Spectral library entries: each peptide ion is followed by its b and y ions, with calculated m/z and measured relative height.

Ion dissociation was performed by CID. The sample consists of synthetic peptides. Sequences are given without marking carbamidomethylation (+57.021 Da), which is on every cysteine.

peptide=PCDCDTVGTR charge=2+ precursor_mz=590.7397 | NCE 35
175.119 18 y1
258.091 242 b2
267.156 1 y5^2
276.167 75 y2
324.669 1 y6^2
333.188 259 y3
373.118 189 b3
404.685 5 y7^2
432.257 117 y4
462.198 4 y8^2
533.148 647 b4
533.304 647 y5
542.213 397 y9^2
648.175 542 b5
648.331 542 y6
749.223 24 b6
808.362 356 y7
848.291 52 b7
905.313 54 b8
923.389 999 y8
1006.360 11 b9
1083.419 314 y9

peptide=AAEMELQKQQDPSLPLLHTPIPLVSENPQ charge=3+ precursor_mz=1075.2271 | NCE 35
358.172 120 y3
403.165 28 b4
451.226 17 b8^2
487.215 67 y4
515.255 19 b9^2
532.207 43 b5
574.247 189 y5
579.285 44 b10^2
636.798 76 b11^2
645.291 81 b6
666.351 106 y12^2
673.315 107 y6
685.324 42 b12^2
722.893 87 y13^2
773.350 126 b7
779.435 74 y14^2
785.383 191 b14^2
786.399 91 y7
833.909 148 b15^2
883.452 999 y8
884.504 448 y16^2
890.451 127 b16^2
901.445 255 b8
928.020 173 y17^2
976.546 874 y18^2
996.536 137 y9
1015.522 302 b18^2
1029.503 409 b9
1066.046 534 b19^2
1093.589 92 y10
1098.089 63 y20^2
1114.573 68 b20^2
1157.562 248 b10
1162.118 279 y21^2
1194.636 119 y11
1219.641 90 b22^2
1272.589 666 b11
1290.195 118 y23^2
1331.695 144 y12
1346.737 89 y24^2
1369.233 169 b25^2
1411.258 61 y25^2
1444.779 72 y13
1476.779 36 y26^2
1539.302 43 b28^2
1541.300 44 y27^2
1557.864 37 y14
1569.758 301 b14
1576.818 34 y28^2
1654.916 154 y15
1666.811 12 b15
1768.000 14 y16
1779.895 7 b16
1892.979 5 b17

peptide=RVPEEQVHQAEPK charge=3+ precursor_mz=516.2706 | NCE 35
147.113 6 y1
177.118 1 b3^2
187.108 1 y3^2
222.626 1 y4^2
241.640 3 b4^2
244.166 417 y2
256.177 39 b2
306.161 15 b5^2
353.230 5 b3
355.185 97 y6^2
370.190 39 b6^2
373.208 10 y3
404.719 30 y7^2
419.725 22 b7^2
444.245 46 y4
468.749 17 y8^2
482.272 120 b4
488.254 93 b8^2
533.270 52 y9^2
552.283 174 b9^2
572.304 84 y5
587.802 174 b10^2
597.791 4 y10^2
611.315 92 b5
646.318 34 y11^2
652.323 999 b11^2
695.852 23 y12^2
700.849 35 b12^2
709.363 181 y6
739.373 119 b6
808.431 37 y7
838.442 143 b7
936.490 6 y8
975.501 60 b8
1065.532 1 y9
1103.559 2 b9
1174.596 2 b10
1291.628 1 y11
1303.639 1 b11

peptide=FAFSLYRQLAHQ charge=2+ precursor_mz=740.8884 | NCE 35
219.113 4 b2
284.135 121 y2
355.172 61 y3
366.181 14 b3
443.235 3 b7^2
453.213 20 b4
458.243 11 y7^2
468.257 23 y4
507.264 4 b8^2
514.785 28 y8^2
558.301 86 y9^2
563.806 35 b9^2
566.297 39 b5
596.315 15 y5
599.324 45 b10^2
631.836 257 y10^2
667.854 999 b11^2
729.361 17 b6
752.416 83 y6
885.462 53 b7
915.480 277 y7
1013.520 46 b8
1028.564 76 y8
1115.596 40 y9
1126.604 225 b9
1197.641 699 b10
1262.664 27 y10
1333.701 11 y11
1334.700 121 b11

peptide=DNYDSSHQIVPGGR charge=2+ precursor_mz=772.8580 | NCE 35
289.162 261 y3
386.215 657 y4
393.140 68 b3
410.149 24 b7^2
432.246 45 y8^2
474.178 34 b8^2
485.283 472 y5
508.167 71 b4
519.278 245 y10^2
576.791 799 y11^2
580.254 63 b10^2
595.199 135 b5
598.367 306 y6
628.781 28 b11^2
657.291 64 b12^2
658.323 165 y12^2
682.231 79 b6
685.802 16 b13^2
715.345 452 y13^2
726.426 215 y7
819.290 99 b7
863.485 76 y8
947.349 165 b8
950.517 40 y9
1037.549 72 y10
1060.433 460 b9
1159.501 999 b10
1256.554 132 b11
1370.597 58 b13

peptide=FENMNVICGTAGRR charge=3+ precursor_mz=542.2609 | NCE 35
166.114 1 y2^2
175.119 7 y1
230.143 2 y4^2
277.118 110 b2
309.178 4 y6^2
331.220 4 y2
388.242 3 y3
389.193 19 y7^2
391.161 33 b3
445.735 82 y8^2
459.279 7 y4
495.269 42 y9^2
522.202 18 b4
552.291 105 y10^2
560.326 4 y5
617.811 127 y11^2
636.245 5 b5
674.832 999 y12^2
725.832 12 b13^2
735.313 8 b6
739.354 119 y13^2
777.378 1 y7
848.397 1 b7
989.531 1 y9
1166.497 1 b10
1237.534 1 b11
1294.555 1 b12

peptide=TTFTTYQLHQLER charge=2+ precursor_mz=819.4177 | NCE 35
304.162 103 y2
350.171 47 b3
398.227 236 y6^2
417.246 179 y3
451.219 44 b4
462.257 44 y7^2
545.304 534 y4
547.269 24 b9^2
552.266 48 b5
594.312 218 y9^2
611.299 15 b10^2
644.836 381 y10^2
682.363 999 y5
718.370 624 y11^2
732.362 39 b12^2
768.894 124 y12^2
795.447 672 y6
843.388 29 b7
923.506 522 y7
956.472 91 b8
1086.569 524 y8
1093.531 285 b9
1187.617 306 y9
1221.590 183 b10
1288.664 154 y10
1334.674 118 b11
1435.733 72 y11
1463.717 178 b12

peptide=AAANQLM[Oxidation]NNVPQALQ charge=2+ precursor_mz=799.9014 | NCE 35
260.160 9 y2
328.162 17 b4
331.198 19 y3
456.220 36 b5
459.256 8 y4
556.309 614 y5
569.304 64 b6
655.377 54 y6
716.340 83 b7
769.420 94 y7
830.383 40 b8
883.463 60 y8
944.425 53 b9
1030.499 25 y9
1043.494 999 b10
1140.547 5 b11
1143.583 10 y10
1268.605 35 b12
1271.641 7 y11
1339.642 44 b13
1385.684 4 y12
1452.726 35 b14
1456.721 1 y13
1527.758 1 y14

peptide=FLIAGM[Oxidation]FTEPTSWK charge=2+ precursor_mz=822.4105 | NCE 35
261.160 138 b2
333.192 99 y2
374.244 107 b3
420.224 91 y3
445.281 87 b4
498.245 9 y8^2
502.302 33 b5
521.272 27 y4
571.763 31 y9^2
600.274 123 y10^2
618.325 999 y5
635.792 93 y11^2
649.338 111 b6
692.334 820 y12^2
747.367 328 y6
748.876 142 y13^2
796.406 147 b7
848.415 291 y7
897.454 129 b8
995.483 314 y8
1026.496 537 b9
1123.549 26 b10
1142.519 174 y9
1199.540 684 y10
1224.597 78 b11
1270.577 620 y11
1311.629 123 b12
1383.661 118 y12
1496.745 12 y13
1497.708 92 b13